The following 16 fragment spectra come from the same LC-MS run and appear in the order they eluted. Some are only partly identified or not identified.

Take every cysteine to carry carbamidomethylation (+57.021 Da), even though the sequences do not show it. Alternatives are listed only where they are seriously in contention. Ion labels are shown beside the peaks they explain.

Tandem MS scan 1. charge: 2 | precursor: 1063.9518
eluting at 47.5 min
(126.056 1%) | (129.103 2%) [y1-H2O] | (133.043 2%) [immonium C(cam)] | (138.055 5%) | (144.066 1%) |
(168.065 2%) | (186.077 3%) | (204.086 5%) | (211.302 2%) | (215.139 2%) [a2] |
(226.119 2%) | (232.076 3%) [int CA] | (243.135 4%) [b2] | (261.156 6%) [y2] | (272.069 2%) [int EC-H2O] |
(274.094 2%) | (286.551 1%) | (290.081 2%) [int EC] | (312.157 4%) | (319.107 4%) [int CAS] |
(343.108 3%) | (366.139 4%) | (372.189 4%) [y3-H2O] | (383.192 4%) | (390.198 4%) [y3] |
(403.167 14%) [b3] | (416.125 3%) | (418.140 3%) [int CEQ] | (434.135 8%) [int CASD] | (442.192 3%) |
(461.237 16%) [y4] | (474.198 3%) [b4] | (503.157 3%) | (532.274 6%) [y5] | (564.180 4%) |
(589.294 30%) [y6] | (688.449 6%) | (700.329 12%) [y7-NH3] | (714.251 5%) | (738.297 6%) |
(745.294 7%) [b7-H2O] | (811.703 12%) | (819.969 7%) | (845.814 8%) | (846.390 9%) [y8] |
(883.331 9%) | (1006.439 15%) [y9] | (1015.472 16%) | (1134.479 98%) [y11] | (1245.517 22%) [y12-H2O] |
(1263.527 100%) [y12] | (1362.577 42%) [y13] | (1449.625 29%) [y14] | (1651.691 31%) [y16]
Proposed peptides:
- LECASDSVEAGCEQGAAENK isolated at M+2	99%

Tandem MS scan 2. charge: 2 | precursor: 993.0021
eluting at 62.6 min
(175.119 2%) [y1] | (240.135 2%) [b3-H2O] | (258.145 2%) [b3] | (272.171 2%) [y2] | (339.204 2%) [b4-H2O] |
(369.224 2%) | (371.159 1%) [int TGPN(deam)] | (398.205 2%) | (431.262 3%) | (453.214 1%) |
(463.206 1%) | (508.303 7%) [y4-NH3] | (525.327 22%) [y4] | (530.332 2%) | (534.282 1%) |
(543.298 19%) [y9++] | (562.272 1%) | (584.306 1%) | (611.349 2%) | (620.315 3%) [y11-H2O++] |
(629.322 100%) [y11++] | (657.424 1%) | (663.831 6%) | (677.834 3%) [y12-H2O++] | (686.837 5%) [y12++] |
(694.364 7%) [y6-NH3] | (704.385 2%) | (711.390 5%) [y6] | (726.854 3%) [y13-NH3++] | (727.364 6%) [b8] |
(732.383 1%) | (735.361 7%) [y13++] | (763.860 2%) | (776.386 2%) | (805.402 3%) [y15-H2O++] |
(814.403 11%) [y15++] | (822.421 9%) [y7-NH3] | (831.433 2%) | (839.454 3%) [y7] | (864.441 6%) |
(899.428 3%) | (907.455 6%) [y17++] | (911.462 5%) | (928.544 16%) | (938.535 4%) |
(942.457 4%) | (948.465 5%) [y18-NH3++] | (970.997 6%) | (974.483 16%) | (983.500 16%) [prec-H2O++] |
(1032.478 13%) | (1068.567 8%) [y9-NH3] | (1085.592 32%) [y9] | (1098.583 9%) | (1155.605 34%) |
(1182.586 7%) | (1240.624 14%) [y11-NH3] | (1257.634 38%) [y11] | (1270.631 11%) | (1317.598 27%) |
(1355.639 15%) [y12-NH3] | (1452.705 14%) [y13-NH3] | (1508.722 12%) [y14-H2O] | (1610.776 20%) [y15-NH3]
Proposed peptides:
- AVSVTGPN(deam)GDFVQGEPRPR isolated at M+1	90%

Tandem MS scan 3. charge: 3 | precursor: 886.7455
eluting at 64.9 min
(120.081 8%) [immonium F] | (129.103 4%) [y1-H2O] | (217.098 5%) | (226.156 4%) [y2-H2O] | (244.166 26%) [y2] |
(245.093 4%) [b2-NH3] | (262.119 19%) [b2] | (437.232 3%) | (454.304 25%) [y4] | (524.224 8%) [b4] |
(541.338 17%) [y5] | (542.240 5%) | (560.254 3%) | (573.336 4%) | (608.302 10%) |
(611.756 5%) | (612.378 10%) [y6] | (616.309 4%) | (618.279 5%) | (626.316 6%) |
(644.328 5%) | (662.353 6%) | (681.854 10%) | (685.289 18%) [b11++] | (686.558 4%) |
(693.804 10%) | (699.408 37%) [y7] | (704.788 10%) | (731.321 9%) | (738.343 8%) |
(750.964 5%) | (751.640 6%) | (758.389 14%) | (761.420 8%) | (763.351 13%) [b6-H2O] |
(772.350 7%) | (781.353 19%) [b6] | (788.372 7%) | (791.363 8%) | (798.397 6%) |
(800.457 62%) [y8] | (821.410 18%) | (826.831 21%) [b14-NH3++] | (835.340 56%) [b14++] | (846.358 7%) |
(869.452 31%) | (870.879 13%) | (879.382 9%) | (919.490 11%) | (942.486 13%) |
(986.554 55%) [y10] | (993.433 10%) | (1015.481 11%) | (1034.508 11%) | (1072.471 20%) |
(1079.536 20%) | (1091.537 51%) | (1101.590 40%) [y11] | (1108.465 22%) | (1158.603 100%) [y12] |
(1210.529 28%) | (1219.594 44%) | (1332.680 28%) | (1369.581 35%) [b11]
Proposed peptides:
- FNFDKEKDDDDQGDVSTSASPLPK isolated at M+3	98%

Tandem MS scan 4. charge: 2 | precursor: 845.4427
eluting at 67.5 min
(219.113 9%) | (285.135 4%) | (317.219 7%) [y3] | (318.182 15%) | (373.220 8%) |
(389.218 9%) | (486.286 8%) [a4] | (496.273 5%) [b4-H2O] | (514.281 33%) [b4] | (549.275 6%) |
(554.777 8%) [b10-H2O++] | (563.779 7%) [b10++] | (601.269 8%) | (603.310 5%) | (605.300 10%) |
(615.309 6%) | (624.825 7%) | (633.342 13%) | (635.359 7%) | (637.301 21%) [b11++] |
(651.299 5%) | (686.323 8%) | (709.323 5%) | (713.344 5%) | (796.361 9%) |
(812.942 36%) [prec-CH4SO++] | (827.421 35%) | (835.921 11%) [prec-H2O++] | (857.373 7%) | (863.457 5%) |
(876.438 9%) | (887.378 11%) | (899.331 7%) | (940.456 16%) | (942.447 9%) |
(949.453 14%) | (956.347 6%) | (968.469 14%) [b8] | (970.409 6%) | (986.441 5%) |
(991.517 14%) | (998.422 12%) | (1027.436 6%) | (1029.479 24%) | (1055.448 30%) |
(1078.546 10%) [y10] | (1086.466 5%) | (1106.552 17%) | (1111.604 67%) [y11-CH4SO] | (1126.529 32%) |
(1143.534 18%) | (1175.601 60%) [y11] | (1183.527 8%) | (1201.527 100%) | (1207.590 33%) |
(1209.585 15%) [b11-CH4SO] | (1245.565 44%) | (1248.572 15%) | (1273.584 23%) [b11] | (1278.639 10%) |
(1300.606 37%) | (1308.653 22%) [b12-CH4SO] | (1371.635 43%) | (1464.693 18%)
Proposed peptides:
- KTFHPEEVSAM(ox)VLGK isolated at M+1	55%

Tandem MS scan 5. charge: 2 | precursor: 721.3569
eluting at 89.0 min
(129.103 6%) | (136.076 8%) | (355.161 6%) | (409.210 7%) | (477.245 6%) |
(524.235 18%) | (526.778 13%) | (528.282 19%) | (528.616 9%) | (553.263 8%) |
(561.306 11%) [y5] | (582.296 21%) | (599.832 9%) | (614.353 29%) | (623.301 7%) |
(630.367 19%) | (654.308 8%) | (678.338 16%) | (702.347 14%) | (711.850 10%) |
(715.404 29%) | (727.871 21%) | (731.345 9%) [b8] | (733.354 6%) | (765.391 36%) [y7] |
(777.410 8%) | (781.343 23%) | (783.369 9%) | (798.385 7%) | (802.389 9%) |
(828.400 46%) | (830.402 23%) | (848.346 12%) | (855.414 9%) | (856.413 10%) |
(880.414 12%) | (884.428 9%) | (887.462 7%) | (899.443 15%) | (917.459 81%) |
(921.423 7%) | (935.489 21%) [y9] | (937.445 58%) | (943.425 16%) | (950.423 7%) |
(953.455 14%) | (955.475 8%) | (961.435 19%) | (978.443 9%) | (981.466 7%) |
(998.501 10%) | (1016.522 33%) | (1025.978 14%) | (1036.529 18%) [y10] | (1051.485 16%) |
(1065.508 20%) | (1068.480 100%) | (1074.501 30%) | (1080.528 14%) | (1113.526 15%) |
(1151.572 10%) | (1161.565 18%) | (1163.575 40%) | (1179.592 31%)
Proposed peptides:
- SNSNTGIGFLADSR isolated at M+3	60%

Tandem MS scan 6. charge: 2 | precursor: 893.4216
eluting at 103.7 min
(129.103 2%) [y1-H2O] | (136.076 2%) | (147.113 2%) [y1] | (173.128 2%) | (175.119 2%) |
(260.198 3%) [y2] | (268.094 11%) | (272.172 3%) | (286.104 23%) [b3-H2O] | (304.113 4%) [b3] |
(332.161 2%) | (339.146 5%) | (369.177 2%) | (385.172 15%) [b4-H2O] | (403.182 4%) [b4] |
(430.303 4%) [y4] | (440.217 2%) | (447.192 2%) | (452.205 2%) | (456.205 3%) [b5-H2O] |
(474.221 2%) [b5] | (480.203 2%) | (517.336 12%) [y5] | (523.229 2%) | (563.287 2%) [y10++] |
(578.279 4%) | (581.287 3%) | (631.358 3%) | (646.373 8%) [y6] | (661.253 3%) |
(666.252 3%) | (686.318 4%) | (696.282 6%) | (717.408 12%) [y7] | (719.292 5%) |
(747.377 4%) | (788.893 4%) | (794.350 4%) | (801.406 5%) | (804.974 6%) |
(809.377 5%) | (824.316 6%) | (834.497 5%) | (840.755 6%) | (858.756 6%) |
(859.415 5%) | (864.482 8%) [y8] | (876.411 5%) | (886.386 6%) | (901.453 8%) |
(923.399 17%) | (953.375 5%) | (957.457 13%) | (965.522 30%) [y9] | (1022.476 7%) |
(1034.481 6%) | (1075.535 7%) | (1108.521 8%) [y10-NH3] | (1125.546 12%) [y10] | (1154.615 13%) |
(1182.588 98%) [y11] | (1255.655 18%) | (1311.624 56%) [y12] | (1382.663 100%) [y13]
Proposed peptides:
- DSTVAEGCTFAESAVIK isolated at M+1	99%

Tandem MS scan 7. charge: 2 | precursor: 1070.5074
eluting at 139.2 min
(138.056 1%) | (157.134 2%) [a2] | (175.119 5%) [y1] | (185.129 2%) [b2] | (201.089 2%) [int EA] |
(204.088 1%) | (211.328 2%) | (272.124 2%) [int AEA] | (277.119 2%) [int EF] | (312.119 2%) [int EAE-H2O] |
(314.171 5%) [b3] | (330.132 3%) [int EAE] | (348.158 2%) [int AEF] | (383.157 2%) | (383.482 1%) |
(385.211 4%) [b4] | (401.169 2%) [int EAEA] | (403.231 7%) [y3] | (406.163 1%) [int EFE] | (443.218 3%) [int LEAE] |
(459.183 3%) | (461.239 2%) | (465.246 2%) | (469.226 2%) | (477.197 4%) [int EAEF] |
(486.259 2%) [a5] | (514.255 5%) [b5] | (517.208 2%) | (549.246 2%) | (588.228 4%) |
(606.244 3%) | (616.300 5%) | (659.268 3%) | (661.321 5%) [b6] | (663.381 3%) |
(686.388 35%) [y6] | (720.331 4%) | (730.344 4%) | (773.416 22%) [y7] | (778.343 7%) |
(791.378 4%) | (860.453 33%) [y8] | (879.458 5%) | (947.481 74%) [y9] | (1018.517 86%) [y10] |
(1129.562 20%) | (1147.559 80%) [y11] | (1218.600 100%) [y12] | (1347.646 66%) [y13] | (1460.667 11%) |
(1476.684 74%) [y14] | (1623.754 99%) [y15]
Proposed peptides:
- ALEAEFEEAEASSSPSVLDR isolated at M+3	99%

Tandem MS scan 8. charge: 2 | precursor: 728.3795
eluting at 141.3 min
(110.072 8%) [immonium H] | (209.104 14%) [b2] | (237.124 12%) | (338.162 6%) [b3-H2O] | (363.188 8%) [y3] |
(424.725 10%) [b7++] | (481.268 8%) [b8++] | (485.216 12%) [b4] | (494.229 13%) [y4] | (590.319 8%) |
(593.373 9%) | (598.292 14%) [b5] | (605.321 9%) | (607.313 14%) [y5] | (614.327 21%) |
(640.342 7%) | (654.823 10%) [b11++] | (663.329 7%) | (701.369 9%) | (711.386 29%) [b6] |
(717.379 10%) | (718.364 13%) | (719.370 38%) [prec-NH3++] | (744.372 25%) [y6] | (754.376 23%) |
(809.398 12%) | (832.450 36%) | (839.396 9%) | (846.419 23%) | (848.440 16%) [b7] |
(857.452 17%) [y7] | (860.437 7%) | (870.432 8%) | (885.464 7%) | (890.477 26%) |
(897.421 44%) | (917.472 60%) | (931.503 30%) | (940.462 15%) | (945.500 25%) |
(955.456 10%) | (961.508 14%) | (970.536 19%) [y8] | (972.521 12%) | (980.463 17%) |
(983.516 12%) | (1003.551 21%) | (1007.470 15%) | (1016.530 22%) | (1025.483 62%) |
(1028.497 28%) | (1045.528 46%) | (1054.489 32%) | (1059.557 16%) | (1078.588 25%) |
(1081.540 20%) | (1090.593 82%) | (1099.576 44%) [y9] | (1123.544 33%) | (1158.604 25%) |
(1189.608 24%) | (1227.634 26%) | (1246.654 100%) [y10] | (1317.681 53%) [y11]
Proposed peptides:
- HAFEIIHLMTDK isolated at M+1	99%

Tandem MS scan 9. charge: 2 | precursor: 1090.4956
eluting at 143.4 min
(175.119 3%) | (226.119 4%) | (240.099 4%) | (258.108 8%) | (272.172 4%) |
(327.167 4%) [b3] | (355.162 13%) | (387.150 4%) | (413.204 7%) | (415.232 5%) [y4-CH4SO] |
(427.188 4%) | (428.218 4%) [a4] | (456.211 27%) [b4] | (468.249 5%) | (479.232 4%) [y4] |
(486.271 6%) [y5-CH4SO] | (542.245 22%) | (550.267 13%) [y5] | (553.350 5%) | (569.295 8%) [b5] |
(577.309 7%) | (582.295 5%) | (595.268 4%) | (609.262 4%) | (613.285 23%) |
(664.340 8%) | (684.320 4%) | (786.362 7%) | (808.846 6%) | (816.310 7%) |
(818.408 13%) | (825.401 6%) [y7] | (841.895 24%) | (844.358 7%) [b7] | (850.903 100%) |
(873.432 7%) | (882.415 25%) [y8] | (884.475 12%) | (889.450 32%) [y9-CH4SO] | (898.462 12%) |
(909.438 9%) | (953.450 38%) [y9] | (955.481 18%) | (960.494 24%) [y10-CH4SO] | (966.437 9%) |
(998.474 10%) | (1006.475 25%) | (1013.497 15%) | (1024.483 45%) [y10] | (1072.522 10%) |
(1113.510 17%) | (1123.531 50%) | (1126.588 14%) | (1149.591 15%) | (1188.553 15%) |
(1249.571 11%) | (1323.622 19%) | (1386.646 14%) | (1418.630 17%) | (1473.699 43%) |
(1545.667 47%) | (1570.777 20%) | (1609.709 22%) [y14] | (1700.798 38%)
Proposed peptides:
- TPQEICDFYAAGFQAM(ox)NAK isolated at M+2	99%

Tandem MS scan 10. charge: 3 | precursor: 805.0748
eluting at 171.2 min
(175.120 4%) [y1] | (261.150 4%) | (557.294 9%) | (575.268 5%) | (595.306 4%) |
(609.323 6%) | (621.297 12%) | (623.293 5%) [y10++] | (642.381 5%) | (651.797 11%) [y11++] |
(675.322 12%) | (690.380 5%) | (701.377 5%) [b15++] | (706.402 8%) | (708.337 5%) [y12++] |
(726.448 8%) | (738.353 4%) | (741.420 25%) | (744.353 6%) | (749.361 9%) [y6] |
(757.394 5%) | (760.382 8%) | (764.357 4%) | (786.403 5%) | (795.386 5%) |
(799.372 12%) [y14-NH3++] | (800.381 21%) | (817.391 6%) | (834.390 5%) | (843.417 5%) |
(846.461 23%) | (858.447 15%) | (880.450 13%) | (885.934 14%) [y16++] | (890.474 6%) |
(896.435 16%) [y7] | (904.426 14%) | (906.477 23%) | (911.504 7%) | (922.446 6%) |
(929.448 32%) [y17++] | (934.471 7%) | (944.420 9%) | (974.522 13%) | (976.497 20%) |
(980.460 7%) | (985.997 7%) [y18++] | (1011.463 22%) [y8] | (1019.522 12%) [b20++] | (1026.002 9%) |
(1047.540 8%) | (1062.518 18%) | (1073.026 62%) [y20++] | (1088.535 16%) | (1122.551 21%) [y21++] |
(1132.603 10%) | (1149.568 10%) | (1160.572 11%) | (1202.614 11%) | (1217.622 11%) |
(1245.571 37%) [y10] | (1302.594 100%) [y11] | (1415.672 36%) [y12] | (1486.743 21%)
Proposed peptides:
- APVSSLSGVQALGPHDFTLCAER isolated at M+1	99%

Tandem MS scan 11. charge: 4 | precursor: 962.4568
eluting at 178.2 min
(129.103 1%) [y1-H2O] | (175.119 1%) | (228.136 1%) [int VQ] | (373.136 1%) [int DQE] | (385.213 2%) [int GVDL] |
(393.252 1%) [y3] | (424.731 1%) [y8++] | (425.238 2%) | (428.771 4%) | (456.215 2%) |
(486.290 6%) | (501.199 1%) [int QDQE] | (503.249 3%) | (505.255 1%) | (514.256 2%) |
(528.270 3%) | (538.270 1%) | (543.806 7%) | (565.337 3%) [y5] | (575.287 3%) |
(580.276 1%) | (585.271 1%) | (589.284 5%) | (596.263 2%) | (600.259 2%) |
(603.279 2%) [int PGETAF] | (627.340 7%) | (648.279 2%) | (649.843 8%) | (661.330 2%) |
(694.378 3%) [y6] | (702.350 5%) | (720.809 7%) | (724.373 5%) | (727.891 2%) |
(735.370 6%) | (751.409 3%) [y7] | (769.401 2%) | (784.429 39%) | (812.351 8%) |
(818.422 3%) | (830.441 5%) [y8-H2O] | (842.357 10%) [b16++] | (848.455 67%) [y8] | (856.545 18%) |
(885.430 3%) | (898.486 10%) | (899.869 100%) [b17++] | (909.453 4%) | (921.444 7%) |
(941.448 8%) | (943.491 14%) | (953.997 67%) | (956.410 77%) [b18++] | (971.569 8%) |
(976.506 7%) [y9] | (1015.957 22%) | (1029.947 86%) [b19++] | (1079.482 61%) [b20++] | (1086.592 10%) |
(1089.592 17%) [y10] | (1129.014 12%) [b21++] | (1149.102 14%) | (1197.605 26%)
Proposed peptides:
- AMYAAHGHYHEGDSGVDLFVVQDQEIQPGETAFVK isolated at M+1	85%

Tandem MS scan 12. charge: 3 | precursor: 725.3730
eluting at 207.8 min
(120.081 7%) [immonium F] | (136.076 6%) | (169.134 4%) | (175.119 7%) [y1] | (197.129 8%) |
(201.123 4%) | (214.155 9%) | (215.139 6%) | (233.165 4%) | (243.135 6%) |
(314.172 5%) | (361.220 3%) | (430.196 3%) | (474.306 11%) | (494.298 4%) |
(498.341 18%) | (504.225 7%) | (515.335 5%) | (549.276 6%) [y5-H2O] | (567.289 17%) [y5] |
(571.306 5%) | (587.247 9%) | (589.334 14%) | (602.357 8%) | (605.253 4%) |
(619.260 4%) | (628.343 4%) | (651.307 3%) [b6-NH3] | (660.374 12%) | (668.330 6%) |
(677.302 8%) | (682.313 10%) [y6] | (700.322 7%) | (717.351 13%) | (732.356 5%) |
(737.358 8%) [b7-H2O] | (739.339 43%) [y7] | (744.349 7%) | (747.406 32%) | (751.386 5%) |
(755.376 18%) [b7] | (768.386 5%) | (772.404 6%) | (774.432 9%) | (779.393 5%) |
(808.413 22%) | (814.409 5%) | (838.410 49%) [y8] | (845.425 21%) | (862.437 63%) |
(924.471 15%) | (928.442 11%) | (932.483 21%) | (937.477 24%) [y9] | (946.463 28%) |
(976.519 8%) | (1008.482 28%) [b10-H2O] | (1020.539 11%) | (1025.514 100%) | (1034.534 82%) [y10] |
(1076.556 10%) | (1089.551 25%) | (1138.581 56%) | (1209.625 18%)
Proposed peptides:
- KGTSFFSPSSLPVVGDSSFAR isolated at M+1	90%

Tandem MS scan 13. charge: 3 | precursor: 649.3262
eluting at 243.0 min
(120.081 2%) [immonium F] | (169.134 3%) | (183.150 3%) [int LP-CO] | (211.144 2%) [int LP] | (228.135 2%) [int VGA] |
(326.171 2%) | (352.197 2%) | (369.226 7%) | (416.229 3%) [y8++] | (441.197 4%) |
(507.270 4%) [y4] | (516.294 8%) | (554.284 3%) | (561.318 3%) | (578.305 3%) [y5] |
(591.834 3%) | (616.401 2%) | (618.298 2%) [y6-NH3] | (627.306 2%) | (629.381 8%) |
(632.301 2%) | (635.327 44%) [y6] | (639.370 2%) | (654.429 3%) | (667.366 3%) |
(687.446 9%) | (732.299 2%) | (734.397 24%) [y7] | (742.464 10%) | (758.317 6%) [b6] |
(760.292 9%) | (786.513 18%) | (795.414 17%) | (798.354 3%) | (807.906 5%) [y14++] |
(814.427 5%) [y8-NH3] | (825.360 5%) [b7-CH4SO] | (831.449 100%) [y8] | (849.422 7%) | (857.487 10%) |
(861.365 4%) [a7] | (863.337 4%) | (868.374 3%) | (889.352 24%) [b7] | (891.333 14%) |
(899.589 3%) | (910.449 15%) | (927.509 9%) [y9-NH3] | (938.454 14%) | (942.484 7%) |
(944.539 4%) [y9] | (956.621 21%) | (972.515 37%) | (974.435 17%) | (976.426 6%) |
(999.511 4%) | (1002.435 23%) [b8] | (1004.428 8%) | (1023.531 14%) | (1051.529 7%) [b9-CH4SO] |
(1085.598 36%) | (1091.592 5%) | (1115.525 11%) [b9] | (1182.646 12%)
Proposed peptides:
- LAM(ox)QEFMILPVGAANFR + a sodium ion in place of a proton (+21.982 Da) (site open)	90%

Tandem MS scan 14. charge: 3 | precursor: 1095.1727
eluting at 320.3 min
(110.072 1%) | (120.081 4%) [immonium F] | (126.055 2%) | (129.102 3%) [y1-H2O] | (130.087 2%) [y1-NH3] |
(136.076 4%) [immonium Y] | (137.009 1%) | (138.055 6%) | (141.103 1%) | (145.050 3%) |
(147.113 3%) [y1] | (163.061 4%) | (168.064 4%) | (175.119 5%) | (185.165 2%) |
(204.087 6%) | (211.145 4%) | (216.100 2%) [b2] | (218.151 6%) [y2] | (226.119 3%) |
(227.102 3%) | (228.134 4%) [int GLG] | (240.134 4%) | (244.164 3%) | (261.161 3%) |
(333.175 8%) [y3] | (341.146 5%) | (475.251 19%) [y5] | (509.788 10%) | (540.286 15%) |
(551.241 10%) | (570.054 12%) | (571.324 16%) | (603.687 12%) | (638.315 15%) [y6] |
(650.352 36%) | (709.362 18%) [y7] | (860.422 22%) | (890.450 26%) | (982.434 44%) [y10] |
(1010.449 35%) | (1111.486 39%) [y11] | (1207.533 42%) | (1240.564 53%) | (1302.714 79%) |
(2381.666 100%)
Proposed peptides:
- QSSAYAASGLGCLAEVFLAM(ox)QEDSAAYAADAK isolated at M+1	90%

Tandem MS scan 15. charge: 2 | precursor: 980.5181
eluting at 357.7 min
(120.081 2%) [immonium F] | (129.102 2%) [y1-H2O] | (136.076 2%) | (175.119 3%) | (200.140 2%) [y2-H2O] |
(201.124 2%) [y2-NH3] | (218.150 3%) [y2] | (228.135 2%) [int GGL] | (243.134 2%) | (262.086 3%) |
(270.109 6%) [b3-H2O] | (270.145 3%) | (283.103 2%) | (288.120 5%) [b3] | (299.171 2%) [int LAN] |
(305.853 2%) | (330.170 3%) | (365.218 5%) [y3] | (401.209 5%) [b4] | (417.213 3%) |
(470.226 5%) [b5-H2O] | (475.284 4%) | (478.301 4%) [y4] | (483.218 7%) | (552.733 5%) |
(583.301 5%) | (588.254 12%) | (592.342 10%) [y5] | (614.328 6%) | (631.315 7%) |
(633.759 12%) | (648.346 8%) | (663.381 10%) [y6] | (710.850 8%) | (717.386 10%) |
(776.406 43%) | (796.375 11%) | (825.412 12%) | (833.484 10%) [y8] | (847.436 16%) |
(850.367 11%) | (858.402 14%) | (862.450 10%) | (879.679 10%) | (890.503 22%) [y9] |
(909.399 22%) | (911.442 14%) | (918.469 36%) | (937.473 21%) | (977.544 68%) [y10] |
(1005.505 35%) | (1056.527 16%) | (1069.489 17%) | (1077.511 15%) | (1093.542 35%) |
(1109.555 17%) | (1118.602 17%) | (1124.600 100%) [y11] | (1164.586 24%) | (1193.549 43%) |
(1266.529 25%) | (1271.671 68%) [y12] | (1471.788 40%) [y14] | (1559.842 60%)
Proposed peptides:
- ASELSSLFFSGGLANLFAK isolated at M+1	99%

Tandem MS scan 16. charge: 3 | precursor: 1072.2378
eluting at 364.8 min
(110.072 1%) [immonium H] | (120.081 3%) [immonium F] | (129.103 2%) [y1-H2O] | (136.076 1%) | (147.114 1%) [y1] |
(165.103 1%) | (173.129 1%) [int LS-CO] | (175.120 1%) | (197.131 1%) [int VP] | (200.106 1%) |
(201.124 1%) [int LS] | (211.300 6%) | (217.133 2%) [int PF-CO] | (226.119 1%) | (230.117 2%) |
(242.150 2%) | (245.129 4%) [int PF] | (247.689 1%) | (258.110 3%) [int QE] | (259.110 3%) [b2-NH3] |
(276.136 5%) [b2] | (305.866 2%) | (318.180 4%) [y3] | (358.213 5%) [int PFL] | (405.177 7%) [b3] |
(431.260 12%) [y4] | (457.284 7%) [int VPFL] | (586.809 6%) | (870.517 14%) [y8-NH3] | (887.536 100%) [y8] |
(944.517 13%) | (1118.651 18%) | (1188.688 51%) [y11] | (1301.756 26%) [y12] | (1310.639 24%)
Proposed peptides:
- FQEAKEELSHLLETQELAMVPFLVLGNK isolated at M+1	90%

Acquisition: Organisms in this study: Homo sapiens and Toxoplasma gondii RH. enzyme=trypsin. What were the spectra measured on? Q Exactive HF.